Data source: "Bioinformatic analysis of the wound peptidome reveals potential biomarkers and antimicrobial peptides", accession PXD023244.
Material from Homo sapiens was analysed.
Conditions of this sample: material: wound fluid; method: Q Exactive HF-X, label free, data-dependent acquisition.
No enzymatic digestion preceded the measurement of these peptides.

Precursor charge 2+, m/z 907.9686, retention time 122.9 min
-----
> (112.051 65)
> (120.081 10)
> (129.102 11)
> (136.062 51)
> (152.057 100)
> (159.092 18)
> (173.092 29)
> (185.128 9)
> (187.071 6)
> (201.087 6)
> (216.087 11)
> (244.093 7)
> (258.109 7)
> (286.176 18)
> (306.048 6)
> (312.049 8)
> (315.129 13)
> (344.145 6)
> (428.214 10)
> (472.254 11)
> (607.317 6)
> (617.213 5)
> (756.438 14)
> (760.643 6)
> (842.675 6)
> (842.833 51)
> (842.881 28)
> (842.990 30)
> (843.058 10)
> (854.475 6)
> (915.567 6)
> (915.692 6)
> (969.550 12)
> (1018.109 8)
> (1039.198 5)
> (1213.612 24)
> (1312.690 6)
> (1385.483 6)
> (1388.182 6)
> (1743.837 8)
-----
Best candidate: TALWGKVNVDEVGGEALG
Est. probability: 90%
Modified residues: none; Elemental formula: C80H127N21O27; Precursor error: +0.9 ppm; Backbone bonds with an ion: 7 of 17; Taxon: Homo sapiens; Neutral mass: 1813.923 Da; Order not shown by the fragments: T1-A2, G5-V7, N8-V9, D10-E11, G13-G18
Fragment assignments:
-----
> (112.051 65) (?)
> (120.081 10) (?)
> (129.102 11) (?)
> (136.062 51) (?)
> (152.057 100) (?)
> (159.092 18) (W immonium)
> (173.092 29) (b2)
> (185.128 9) (?)
> (187.071 6) (?)
> (201.087 6) (?)
> (216.087 11) (?)
> (244.093 7) (internal GGE)
> (258.109 7) (internal GEA)
> (286.176 18) (b3)
> (306.048 6) (?)
> (312.049 8) (?)
> (315.129 13) (internal GGEA)
> (344.145 6) (internal VDE)
> (428.214 10) (y5-H2O)
> (472.254 11) (b4)
> (607.317 6) (b11(2+))
> (617.213 5) (?)
> (756.438 14) (b7)
> (760.643 6) (?)
> (842.675 6) (?)
> (842.833 51) (?)
> (842.881 28) (?)
> (842.990 30) (?)
> (843.058 10) (?)
> (854.475 6) (?)
> (915.567 6) (?)
> (915.692 6) (?)
> (969.550 12) (b9)
> (1018.109 8) (?)
> (1039.198 5) (?)
> (1213.612 24) (b11)
> (1312.690 6) (b12)
> (1385.483 6) (?)
> (1388.182 6) (?)
> (1743.837 8) (?)
-----